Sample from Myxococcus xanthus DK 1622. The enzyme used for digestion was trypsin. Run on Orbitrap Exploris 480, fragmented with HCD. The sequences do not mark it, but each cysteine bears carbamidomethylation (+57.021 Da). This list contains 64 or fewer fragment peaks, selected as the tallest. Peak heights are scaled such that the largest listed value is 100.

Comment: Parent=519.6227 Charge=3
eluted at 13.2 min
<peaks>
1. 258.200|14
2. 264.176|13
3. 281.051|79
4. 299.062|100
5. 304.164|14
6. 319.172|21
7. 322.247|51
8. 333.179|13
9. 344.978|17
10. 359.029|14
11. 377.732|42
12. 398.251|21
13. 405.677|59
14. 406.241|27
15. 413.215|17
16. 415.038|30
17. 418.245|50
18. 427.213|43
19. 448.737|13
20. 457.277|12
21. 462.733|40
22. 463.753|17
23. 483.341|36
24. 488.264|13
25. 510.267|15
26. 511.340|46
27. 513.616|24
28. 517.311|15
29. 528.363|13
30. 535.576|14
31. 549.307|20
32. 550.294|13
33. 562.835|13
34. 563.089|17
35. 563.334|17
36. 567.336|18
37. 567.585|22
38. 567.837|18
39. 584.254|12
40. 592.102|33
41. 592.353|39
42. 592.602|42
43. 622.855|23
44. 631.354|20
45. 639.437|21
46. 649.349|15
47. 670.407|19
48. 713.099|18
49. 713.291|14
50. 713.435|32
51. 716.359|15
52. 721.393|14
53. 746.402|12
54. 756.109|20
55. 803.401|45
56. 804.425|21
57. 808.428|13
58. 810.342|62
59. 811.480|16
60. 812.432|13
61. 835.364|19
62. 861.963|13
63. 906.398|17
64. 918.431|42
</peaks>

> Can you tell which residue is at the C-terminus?
R, that is, arginine.

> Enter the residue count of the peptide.
Its length is 15 residues.

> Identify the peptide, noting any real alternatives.
RIGAIKN(+0.98)GDNVVGSR
Estimated confidence: 99%
Could also be: none close

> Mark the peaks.
418.245 -> y4 | 511.340 -> b5 | 803.401 -> y8 | 377.732 -> b7^2 | 918.431 -> y9 | 483.341 -> a5 | 406.241 -> b8^2 | 513.616 -> prec-H2O^3 | 639.437 -> b6 | 319.172 -> y3 | 398.251 -> b4 | 631.354 -> y6 | 463.753 -> b9^2 | 811.480 -> b8 | 517.311 -> y5

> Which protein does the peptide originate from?
Protein RecA 2 (recA2, P48292), residues 230 to 244; the same sequence is also encoded elsewhere (other genes: 1).

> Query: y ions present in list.
y3, y4, y5, y6, y8 and y9.